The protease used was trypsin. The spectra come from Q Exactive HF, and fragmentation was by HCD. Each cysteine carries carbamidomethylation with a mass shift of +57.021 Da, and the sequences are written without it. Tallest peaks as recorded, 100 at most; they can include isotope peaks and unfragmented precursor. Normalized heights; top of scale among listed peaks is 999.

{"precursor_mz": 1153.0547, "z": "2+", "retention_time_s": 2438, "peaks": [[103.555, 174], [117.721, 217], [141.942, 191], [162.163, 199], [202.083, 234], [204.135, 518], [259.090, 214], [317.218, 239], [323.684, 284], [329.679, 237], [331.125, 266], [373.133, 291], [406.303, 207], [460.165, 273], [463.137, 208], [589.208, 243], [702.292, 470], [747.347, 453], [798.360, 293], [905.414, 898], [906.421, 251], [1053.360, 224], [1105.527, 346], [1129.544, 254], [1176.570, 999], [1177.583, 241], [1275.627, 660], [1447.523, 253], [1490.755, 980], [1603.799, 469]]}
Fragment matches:
y_2 +GK: 204.135
y_3 +I: 317.218
y_7: 747.347
y_9 +SA: 905.414
y_11 +SI: 1105.527
y_12 +A: 1176.570
y_13 +V: 1275.627
y_15 +SQ: 1490.755
y_16 +I: 1603.799
b_6: 702.292
b_10: 1129.544
b_7-NH3: 798.360
internal SN: 202.083
internal EE: 259.090
internal ESN: 331.125
internal NEE: 373.133
internal ESNE: 460.165
y_9 13C: 906.421
y_12 13C: 1177.583
First choice: IESNEEISQVASISAGDEEIGK
Conf.: 0.90
Molecular formula: C95H157N25O41; Calculated mass: 2304.0969 Da; Precursor error: -0.9 ppm; Backbone bonds with an ion: 9 of 21; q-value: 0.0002; Precursor neutral mass: 2304.095 Da